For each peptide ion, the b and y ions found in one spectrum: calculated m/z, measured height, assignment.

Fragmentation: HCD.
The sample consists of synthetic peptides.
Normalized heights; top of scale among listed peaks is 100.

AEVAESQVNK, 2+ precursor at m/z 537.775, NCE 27
147.11 -> I=4 y1 | 201.09 -> I=100 b2 | 261.16 -> I=12 y2 | 300.16 -> I=36 b3 | 352.68 -> I=1 y6^2 | 360.22 -> I=5 y3 | 371.19 -> I=9 b4 | 388.20 -> I=2 y7^2
437.74 -> I=23 y8^2 | 488.28 -> I=3 y4 | 500.24 -> I=4 b5 | 502.26 -> I=1 y9^2 | 575.31 -> I=23 y5 | 587.27 -> I=1 b6 | 704.36 -> I=33 y6 | 715.33 -> I=1 b7
775.39 -> I=67 y7 | 814.39 -> I=2 b8 | 874.46 -> I=45 y8 | 928.44 -> I=1 b9 | 1003.51 -> I=1 y9

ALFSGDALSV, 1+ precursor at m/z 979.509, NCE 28
118.09 -> I=1 y1 | 185.13 -> I=11 b2 | 205.12 -> I=4 y2 | 318.20 -> I=3 y3 | 332.20 -> I=15 b3 | 389.24 -> I=1 y4 | 419.23 -> I=10 b4 | 476.25 -> I=4 b5
561.29 -> I=3 y6 | 591.28 -> I=57 b6 | 648.32 -> I=7 y7 | 662.31 -> I=100 b7 | 775.40 -> I=50 b8 | 795.39 -> I=10 y8 | 862.43 -> I=17 b9 | 908.47 -> I=1 y9

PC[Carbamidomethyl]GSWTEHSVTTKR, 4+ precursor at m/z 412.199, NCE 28
175.12 -> I=26 y1 | 253.16 -> I=8 y4^2 | 258.09 -> I=25 b2 | 276.83 -> I=21 y7^3 | 303.21 -> I=18 y2 | 315.11 -> I=11 b3 | 346.21 -> I=19 y6^2 | 353.52 -> I=17 y9^3
402.14 -> I=21 b4 | 404.26 -> I=26 y3 | 414.74 -> I=86 y7^2 | 479.26 -> I=39 y8^2 | 505.31 -> I=41 y4 | 516.91 -> I=43 y13^3 | 521.71 -> I=13 b9^2 | 529.78 -> I=100 y9^2
588.22 -> I=16 b5 | 604.38 -> I=16 y5 | 622.82 -> I=26 y10^2 | 666.34 -> I=20 y11^2 | 691.41 -> I=45 y6 | 694.85 -> I=15 y12^2

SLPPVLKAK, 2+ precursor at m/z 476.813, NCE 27
147.11 -> I=1 y1 | 201.12 -> I=6 b2 | 218.15 -> I=1 y2 | 298.18 -> I=1 b3 | 328.23 -> I=3 y6^2 | 346.24 -> I=1 y3 | 376.76 -> I=100 y7^2 | 433.30 -> I=1 y8^2
459.33 -> I=1 y4 | 558.40 -> I=1 y5 | 655.45 -> I=9 y6 | 752.50 -> I=21 y7 | 806.51 -> I=1 b8

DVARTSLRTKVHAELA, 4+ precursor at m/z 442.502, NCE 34
203.14 -> I=7 y2 | 215.10 -> I=11 b2 | 384.22 -> I=5 y7^2 | 450.26 -> I=7 b8^2 | 455.60 -> I=21 b12^3 | 479.28 -> I=48 b13^3 | 518.30 -> I=5 y14^3 | 522.29 -> I=100 b14^3
551.32 -> I=19 y15^3 | 559.98 -> I=36 b15^3 | 564.83 -> I=4 b10^2 | 614.36 -> I=5 b11^2 | 682.89 -> I=18 b12^2 | 782.93 -> I=16 b14^2

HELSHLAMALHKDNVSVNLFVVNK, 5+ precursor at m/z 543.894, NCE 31
131.08 -> I=2 y2^2 | 147.11 -> I=39 y1 | 230.15 -> I=9 y4^2 | 261.16 -> I=73 y2 | 267.11 -> I=16 b2 | 302.65 -> I=38 b5^2 | 303.68 -> I=16 y5^2 | 359.19 -> I=40 b6^2
360.22 -> I=77 y3 | 360.23 -> I=77 y6^2 | 380.19 -> I=6 b3 | 394.71 -> I=52 b7^2 | 456.91 -> I=5 b12^3 | 459.29 -> I=92 y4 | 460.23 -> I=19 b8^2 | 467.22 -> I=6 b4
495.74 -> I=27 b9^2 | 533.27 -> I=5 b14^3 | 538.30 -> I=14 y14^3 | 552.29 -> I=19 b10^2 | 566.29 -> I=28 b15^3 | 595.30 -> I=37 b16^3 | 604.28 -> I=24 b5 | 606.36 -> I=100 y5
620.82 -> I=7 b11^2 | 628.32 -> I=16 b17^3 | 643.35 -> I=5 y17^3 | 666.34 -> I=31 b18^3 | 684.86 -> I=9 b12^2 | 704.03 -> I=8 b19^3 | 717.37 -> I=7 b6 | 719.45 -> I=22 y6
742.38 -> I=7 b13^2 | 799.40 -> I=7 b14^2 | 833.49 -> I=21 y7 | 892.45 -> I=10 b16^2 | 999.00 -> I=7 b18^2

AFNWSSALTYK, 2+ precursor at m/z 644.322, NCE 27
147.11 -> I=5 y1 | 219.11 -> I=33 b2 | 310.18 -> I=11 y2 | 333.16 -> I=32 b3 | 411.22 -> I=17 y3 | 478.25 -> I=3 y8^2 | 519.24 -> I=6 b4 | 524.31 -> I=6 y4
535.27 -> I=8 y9^2 | 595.34 -> I=8 y5 | 606.27 -> I=2 b5 | 608.80 -> I=3 y10^2 | 682.38 -> I=30 y6 | 764.34 -> I=1 b7 | 769.41 -> I=100 y7 | 877.42 -> I=1 b8
955.49 -> I=55 y8 | 978.47 -> I=1 b9 | 1069.53 -> I=63 y9 | 1216.60 -> I=1 y10

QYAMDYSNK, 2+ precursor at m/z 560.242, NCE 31
147.11 -> I=21 y1 | 261.16 -> I=34 y2 | 292.13 -> I=11 b2 | 348.19 -> I=47 y3 | 363.17 -> I=11 b3 | 379.16 -> I=5 y6^2 | 511.25 -> I=60 y4 | 626.28 -> I=100 y5
757.32 -> I=58 y6 | 828.36 -> I=83 y7 | 973.37 -> I=1 b8 | 991.42 -> I=13 y8

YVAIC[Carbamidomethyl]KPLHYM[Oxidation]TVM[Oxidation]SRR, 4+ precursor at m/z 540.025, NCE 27
175.12 -> I=2 y1 | 263.14 -> I=16 b2 | 334.18 -> I=6 b3 | 404.86 -> I=1 y9^3 | 416.72 -> I=1 b7^2 | 447.26 -> I=1 b4 | 456.72 -> I=2 y7^2 | 473.26 -> I=1 b8^2
474.90 -> I=1 y11^3 | 517.60 -> I=3 y12^3 | 538.25 -> I=3 y8^2 | 541.79 -> I=1 b9^2 | 570.95 -> I=17 y13^3 | 606.78 -> I=1 y9^2 | 607.29 -> I=1 b5 | 608.64 -> I=16 y14^3
623.33 -> I=1 b10^2 | 632.32 -> I=100 y15^3 | 663.33 -> I=2 y10^2 | 665.34 -> I=10 y16^3 | 711.85 -> I=21 y11^2 | 775.90 -> I=4 y12^2 | 855.92 -> I=8 y13^2 | 870.42 -> I=1 b14^2